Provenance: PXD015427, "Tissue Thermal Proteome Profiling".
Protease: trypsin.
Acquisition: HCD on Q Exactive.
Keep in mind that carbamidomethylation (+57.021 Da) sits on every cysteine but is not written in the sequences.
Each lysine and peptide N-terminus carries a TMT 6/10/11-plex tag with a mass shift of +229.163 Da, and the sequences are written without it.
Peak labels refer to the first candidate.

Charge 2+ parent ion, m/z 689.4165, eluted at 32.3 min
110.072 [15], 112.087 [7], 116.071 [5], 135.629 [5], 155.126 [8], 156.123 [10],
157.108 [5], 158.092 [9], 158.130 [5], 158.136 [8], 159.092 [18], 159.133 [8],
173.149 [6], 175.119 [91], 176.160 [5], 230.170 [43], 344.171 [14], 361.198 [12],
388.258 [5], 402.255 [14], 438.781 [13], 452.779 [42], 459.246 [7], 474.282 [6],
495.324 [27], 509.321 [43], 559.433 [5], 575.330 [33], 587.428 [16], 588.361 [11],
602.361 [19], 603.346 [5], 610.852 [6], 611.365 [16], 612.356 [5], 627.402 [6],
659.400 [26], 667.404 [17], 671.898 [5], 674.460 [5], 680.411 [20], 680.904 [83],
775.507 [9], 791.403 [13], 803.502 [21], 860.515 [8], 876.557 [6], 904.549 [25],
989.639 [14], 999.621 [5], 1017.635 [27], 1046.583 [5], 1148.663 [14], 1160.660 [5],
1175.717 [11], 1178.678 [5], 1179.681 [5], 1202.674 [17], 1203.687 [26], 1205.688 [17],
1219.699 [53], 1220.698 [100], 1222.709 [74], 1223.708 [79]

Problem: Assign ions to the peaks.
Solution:
m/z 175.12: y1 +R
m/z 361.20: y2 +W
m/z 474.28: y3 +I
m/z 575.33: y4 +T
m/z 791.40: y6 +SE
m/z 587.43: b1 +K
m/z 674.46: b2 +S
m/z 803.50: b3 +E
m/z 904.55: b4 +T
m/z 452.78: b4^2
m/z 1017.64: b5 +I
m/z 509.32: b5^2
m/z 602.36: b6^2 +W
m/z 157.11: y1-H2O
m/z 158.09: y1-NH3
m/z 344.17: y2-NH3
m/z 999.62: b5-H2O
m/z 559.43: a1
m/z 775.51: a3
m/z 876.56: a4
m/z 989.64: a5
m/z 680.41: parent-H2O^2
m/z 680.90: parent-NH3^2
m/z 112.09: imm(R-NH3)
m/z 159.09: imm(W)
m/z 230.17: cleaved tag

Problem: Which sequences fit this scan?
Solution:
#1 KSETIWR	very high